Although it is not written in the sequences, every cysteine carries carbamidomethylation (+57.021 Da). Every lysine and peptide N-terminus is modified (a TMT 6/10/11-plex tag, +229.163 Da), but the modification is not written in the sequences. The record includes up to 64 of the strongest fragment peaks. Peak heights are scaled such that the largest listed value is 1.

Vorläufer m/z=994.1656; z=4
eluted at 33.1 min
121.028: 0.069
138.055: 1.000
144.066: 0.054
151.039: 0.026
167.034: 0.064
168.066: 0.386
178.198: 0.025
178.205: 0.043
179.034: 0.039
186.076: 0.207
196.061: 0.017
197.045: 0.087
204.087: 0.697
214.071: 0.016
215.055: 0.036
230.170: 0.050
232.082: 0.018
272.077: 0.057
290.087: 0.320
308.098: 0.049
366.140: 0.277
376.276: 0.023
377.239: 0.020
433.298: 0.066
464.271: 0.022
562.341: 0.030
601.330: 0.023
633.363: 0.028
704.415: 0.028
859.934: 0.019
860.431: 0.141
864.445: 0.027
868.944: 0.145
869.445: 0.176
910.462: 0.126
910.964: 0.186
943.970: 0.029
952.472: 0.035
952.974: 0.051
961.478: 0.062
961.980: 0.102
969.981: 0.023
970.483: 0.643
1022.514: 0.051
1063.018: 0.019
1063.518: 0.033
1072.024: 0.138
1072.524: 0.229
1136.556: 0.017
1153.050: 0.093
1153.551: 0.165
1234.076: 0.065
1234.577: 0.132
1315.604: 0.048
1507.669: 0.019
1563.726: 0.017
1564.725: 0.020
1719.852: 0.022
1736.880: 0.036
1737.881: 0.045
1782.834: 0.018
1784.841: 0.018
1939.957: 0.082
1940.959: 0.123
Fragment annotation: 376.28 y(1); 433.30 y(2); 562.34 y(3); 704.42 y(5); 864.45 y(6); 1022.51 y(8); 1136.56 y(9); 377.24 b(1); 464.27 b(2); 601.33 b(3); 138.06 oxonium HexNAc fragment; 144.07 oxonium HexNAc fragment; 168.07 oxonium HexNAc-2H2O; 186.08 oxonium HexNAc-H2O; 204.09 oxonium HexNAc; 290.09 oxonium NeuGc-H2O; 308.10 oxonium NeuGc; 366.14 oxonium HexHexNAc; 868.94 Y0^2+; 970.48 Y1^2+; 1072.02 Y2^2+; 1153.05 Y3^2+; 1234.08 Y4^2+; 1736.88 Y0; 1939.96 Y1; 230.17 whole tag; 869.45 Y0^2+ 13C; 1072.52 Y2^2+ 13C; 1153.55 Y3^2+ 13C; 1234.58 Y4^2+ 13C; 1737.88 Y0 13C; 1940.96 Y1 13C
ID: FSHN[Glycan:HexNAc4Hex5NeuGc2]GTCAAEGK (fairly high, 90%)
Modified residues: an N-glycan of composition HexNAc4Hex5NeuGc2 on N4
Calculated mass: 3972.6340 Da
Error: -0.2 ppm
From protein: Complement factor I (Cfi, Q61129)
Residues: 103-114
Precursor neutral mass: 3972.633 Da
Order taken from the database: G5-T6

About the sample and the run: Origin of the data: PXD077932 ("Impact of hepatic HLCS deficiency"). Organism(s): Mus musculus. Experimental condition: run type: fraction series; material: liver; genotype: Hlcs floxed; time: 24 h fasted; tmt mix: eGFP-injected control and iCre-injected Hlcs liver knockout; fraction: 16. Enzymatic digestion was performed using trypsin. How were the spectra acquired? On Orbitrap Fusion Lumos, using HCD.